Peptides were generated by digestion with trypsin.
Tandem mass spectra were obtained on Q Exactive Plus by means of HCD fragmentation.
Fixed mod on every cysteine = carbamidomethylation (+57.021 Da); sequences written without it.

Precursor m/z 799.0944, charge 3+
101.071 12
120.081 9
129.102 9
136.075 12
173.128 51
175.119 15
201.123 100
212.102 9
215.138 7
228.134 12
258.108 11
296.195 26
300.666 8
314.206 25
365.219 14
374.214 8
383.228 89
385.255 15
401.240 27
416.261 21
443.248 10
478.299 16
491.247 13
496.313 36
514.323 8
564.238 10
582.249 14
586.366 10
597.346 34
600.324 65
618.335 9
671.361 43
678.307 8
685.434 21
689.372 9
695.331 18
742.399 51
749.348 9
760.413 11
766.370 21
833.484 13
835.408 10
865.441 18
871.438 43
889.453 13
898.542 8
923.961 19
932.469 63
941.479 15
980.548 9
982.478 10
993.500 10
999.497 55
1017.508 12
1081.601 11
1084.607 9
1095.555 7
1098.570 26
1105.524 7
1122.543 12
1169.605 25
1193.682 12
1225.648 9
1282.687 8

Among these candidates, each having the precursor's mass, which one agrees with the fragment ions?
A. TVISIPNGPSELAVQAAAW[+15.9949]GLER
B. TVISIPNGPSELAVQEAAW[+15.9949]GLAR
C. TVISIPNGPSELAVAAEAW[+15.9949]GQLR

B fits best. Matched b and y ions: 9 for A, 12 for B and 9 for C.

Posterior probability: 90%
Ions assigned: 101.071 is Q immonium; 173.128 is a2; 175.119 is y1; 201.123 is b2; 212.102 is internal-PN; 228.134 is internal-VQ; 258.108 is internal-QE; 296.195 is b3-H2O; 314.206 is b3; 383.228 is b4-H2O; 401.240 is b4; 416.261 is y4; 496.313 is b5-H2O; 514.323 is b5; 582.249 is internal-PNGPSE; 618.335 is y5; 689.372 is y6; 760.413 is y7; 871.438 is y8-H2O; 889.453 is y8; 932.469 is y18-H2O++; 941.479 is y18++; 999.497 is y9-H2O; 1017.508 is y9; 1098.570 is y10-H2O; 1169.605 is y11-H2O; 1282.687 is y12-H2O